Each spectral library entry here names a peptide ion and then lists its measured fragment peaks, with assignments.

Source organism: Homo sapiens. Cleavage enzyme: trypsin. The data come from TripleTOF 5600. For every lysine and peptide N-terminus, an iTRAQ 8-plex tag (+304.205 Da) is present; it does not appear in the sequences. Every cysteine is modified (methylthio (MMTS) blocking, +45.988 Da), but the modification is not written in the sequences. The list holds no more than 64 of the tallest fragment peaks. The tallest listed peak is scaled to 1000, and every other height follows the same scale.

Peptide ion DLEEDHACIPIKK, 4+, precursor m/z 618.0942
-----
peak 110.072 1000 (imm. H)
peak 201.182 804
peak 219.195 670
peak 451.325 631 (y1)
peak 420.242 525 (b1)
peak 906.440 460 (b5)
peak 143.103 445
peak 145.107 389
peak 141.099 333
peak 203.182 328
peak 305.213 317 (tag ion)
peak 547.377 279 (y4++)
peak 662.364 259 (b3)
peak 147.109 222
peak 1043.505 222
peak 557.770 204 (b7++)
peak 225.099 185
peak 159.101 185
peak 209.106 185
peak 163.111 168
peak 323.226 168
peak 418.302 167
peak 508.259 151
peak 789.540 149
peak 791.409 148 (b4)
peak 221.200 131
peak 161.107 130
peak 165.116 130
peak 235.087 130
peak 533.323 130 (b2)
peak 1233.706 127
peak 183.152 125
peak 205.189 112
peak 632.262 111 (b8++)
peak 663.380 111
peak 440.282 94
peak 215.135 93
peak 260.116 93
peak 188.156 93
peak 505.347 93
peak 603.425 93
peak 764.416 93
peak 253.095 75
peak 419.237 74
peak 661.457 74
peak 722.396 74
peak 906.575 74
peak 1355.867 74
peak 882.498 57
peak 732.511 57
peak 792.512 56
peak 817.481 56
peak 818.461 56
peak 879.505 56
peak 888.416 56 (b5-H2O)
peak 905.450 56
peak 933.654 56
peak 1048.519 56
peak 1051.623 56
peak 1243.680 39
peak 988.663 37
peak 1043.490 37 (b6)
peak 1043.622 37
peak 1070.560 37
-----
Reliability: near certain

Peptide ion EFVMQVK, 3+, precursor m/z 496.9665
-----
peak 581.325 1000 (b2)
peak 451.318 908 (y1)
peak 680.389 711 (b3)
peak 434.254 682 (b1)
peak 201.184 645
peak 418.294 552
peak 550.385 416 (y2)
peak 219.193 414
peak 136.076 331
peak 553.345 286
peak 145.105 265
peak 143.101 260
peak 147.109 238
peak 203.184 228
peak 104.053 212 (imm. M)
peak 305.212 193 (tag ion)
peak 205.191 160
peak 566.346 157
peak 652.393 151 (a3)
peak 274.189 150
peak 130.050 147
peak 811.429 142 (b4)
peak 661.414 142 (y3-NH3)
peak 260.108 136
peak 141.096 134
peak 664.401 122
peak 147.075 122
peak 187.138 117
peak 215.124 116
peak 483.319 105
peak 304.225 105
peak 159.097 99
peak 221.197 99
peak 183.117 97
peak 163.111 93
peak 678.450 88 (y3)
peak 139.088 87
peak 149.118 75
peak 638.406 72
peak 288.206 70
peak 153.112 70
peak 161.111 70
peak 433.258 70
peak 450.317 70
peak 101.073 66
peak 390.300 64
peak 130.089 64
peak 406.255 64 (a1)
peak 677.388 61
peak 223.202 58
peak 233.136 58
peak 694.411 58
peak 737.503 55
peak 535.315 52
peak 243.085 52
peak 601.367 52
peak 939.461 48
peak 149.077 47
peak 175.120 47
peak 375.237 47
peak 420.241 47
peak 461.304 47
peak 1065.678 47
peak 992.604 46
-----
Reliability: very likely

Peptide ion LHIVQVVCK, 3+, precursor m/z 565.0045
-----
peak 418.294 1000 (b1)
peak 201.185 785
peak 451.317 685 (y1)
peak 305.215 459 (tag ion)
peak 175.120 399
peak 825.446 363
peak 219.193 362
peak 143.103 337
peak 203.185 333
peak 141.097 327
peak 136.076 300
peak 147.109 292
peak 145.106 291
peak 522.356 270
peak 555.349 263 (b2)
peak 221.193 256
peak 734.442 256
peak 637.387 228
peak 278.177 224 (b2++)
peak 582.314 224
peak 452.283 216
peak 159.100 214
peak 419.253 208
peak 110.072 194 (imm. H)
peak 205.190 185
peak 223.200 165
peak 390.305 159 (a1)
peak 334.729 155 (b3++)
peak 448.290 155 (b5++)
peak 434.260 152
peak 139.087 146
peak 695.391 139
peak 323.209 130
peak 505.333 130
peak 668.440 126 (b3)
peak 711.427 122
peak 487.318 118
peak 468.270 116
peak 732.461 115
peak 304.222 108
peak 130.094 107
peak 406.263 107
peak 185.091 97
peak 734.434 91
peak 388.240 90
peak 158.096 88
peak 213.091 87
peak 826.479 87
peak 163.110 87
peak 808.446 87
peak 618.413 79
peak 233.165 79
peak 527.352 78 (a2)
peak 322.180 78
peak 520.330 78
peak 153.109 78
peak 183.111 78
peak 436.259 78
peak 440.278 78
peak 532.292 78
peak 825.508 72
peak 362.237 69
peak 229.122 68
peak 660.422 68
-----
Reliability: very likely